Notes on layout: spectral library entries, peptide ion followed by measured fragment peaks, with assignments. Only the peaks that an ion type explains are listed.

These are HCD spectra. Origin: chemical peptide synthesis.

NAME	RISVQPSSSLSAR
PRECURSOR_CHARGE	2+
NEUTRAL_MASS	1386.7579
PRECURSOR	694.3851
m/z;norm. int.;Ion
112.086;0.082;immonium R-NH3
157.108;0.112;y1-H2O
158.092;0.120;y1-NH3
175.119;0.419;y1
229.130;0.045;y2-NH3
253.166;0.039;b2-NH3
316.162;0.086;y3-NH3
340.196;0.056;b3-NH3
384.722;0.049;b7²⁺
456.293;0.044;b4
567.325;0.081;b5-NH3
584.353;0.249;b5
664.382;0.037;b6-NH3
685.381;0.187;p-H2O²⁺
685.874;1.000;p-NH3²⁺
768.436;0.048;b7
787.400;0.049;y8-NH3
804.420;0.311;y8
855.477;0.066;b8
924.492;0.049;b9-H2O
932.486;0.103;y9
942.500;0.087;b9
1031.547;0.087;y10
1118.567;0.162;y11
1142.610;0.037;b11
1185.663;0.112;a12
1213.668;0.070;b12
Chance of being right: 99%

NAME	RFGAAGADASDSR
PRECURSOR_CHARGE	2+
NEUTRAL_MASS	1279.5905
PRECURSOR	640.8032
m/z;norm. int.;Ion
101.071;0.040;internal GA-CO
112.087;0.065;immonium R-NH3
129.066;0.037;internal GA
157.109;0.087;y1-H2O
158.092;0.091;y1-NH3
175.119;0.150;y1
244.140;0.047;y2-H2O
245.124;0.079;y2-NH3
262.151;1.000;y2
276.134;0.034;internal FGA
287.150;0.035;b2-NH3
377.174;0.038;y3
503.274;0.033;b5
518.224;0.050;y5-NH3
535.247;0.423;y5
631.334;0.059;b7
631.797;0.090;p-H2O²⁺
632.291;0.412;p-NH3²⁺
729.335;0.168;b8-NH3
746.357;0.464;b8
778.337;0.065;y8
800.373;0.037;b9-NH3
817.385;0.055;b9
849.371;0.054;y9
904.425;0.046;b10
977.427;0.084;y11
1002.428;0.122;b11-NH3
1019.455;0.484;b11
1106.478;0.062;b12
1124.498;0.130;y12
Chance of being right: 99%